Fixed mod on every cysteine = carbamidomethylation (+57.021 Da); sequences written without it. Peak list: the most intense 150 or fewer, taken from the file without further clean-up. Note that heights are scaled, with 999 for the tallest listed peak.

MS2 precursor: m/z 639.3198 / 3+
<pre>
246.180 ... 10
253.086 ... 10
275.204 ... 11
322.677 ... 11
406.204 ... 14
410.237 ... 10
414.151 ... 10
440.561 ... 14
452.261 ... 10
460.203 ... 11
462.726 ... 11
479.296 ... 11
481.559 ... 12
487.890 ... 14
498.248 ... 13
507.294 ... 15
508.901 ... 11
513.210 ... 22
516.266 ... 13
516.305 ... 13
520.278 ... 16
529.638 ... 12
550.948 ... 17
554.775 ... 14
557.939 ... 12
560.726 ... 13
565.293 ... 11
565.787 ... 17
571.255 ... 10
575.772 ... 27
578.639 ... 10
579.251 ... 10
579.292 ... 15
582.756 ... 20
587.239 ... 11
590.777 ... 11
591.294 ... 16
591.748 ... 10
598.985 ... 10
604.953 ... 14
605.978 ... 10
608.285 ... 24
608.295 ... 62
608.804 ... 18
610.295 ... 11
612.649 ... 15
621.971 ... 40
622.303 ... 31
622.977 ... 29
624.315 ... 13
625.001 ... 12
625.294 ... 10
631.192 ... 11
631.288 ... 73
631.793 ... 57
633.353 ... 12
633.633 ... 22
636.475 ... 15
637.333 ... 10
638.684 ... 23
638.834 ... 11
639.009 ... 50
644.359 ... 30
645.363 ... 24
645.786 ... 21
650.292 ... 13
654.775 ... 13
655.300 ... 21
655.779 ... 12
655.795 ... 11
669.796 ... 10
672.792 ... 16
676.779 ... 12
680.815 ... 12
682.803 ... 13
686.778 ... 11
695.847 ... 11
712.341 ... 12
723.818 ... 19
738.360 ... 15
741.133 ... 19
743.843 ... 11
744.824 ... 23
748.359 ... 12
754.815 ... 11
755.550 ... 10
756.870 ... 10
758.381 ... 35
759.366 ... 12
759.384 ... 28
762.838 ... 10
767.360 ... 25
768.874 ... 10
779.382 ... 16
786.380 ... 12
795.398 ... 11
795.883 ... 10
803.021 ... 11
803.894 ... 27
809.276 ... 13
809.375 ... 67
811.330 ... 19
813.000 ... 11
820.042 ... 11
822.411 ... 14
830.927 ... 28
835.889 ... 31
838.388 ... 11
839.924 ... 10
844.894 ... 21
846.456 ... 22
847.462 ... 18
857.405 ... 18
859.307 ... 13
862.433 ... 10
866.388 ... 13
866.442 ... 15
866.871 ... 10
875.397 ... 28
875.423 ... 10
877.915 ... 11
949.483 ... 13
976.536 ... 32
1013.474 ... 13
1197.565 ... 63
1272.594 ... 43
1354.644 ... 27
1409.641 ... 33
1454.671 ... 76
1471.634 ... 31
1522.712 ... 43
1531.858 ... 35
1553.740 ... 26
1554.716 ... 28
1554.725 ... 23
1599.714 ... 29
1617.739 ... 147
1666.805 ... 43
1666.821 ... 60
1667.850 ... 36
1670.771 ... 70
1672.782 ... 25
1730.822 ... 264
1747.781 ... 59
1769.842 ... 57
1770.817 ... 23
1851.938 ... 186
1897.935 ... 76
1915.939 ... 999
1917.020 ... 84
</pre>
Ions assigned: [(246.18, "y2"), (507.29, "y4"), (644.36, "y5"), (322.68, "y5++"), (1454.67, "y11"), (1617.74, "y12"), (809.38, "y12++"), (1730.82, "y13"), (579.29, "b9++"), (1272.59, "b10"), (1409.64, "b11"), (1670.77, "b13"), (835.89, "b13++"), (1769.84, "b14"), (1553.74, "y12-CH4SO"), (1599.71, "y12-H2O"), (1666.82, "y13-CH4SO"), (857.41, "y13-NH3++"), (633.63, "prec-NH3+++"), (1915.94, "prec"), (498.25, "internal HNFV"), (645.36, "y5 isotope")]
Proposed sequence: GKLYKQEM(ox)YDHNFVK - 99%
Modified residues: oxidation on M8 | Formula: C87H130N22O25S | Monoisotopic mass: 1914.9298 Da | Error: +4.0 ppm | Explained intensity: 44% | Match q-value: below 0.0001 | Protein match: RHS repeat protein (D1632_15390, A0A3M7L862) | Location: 703-717 | Protein's organism: Chryseobacterium nematophagum | Order not fixed by the main ion series: G1-K2, K5-Y9, N12-F13

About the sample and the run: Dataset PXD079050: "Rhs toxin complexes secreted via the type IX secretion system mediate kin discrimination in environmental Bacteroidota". Sample origin: Chryseobacterium nematophagum. Sample details: material: culture supernatant (secreted proteins); genotype: wild type; time: overnight culture; extract: TCA precipitation. Protease: trypsin. Instrument: timsTOF HT.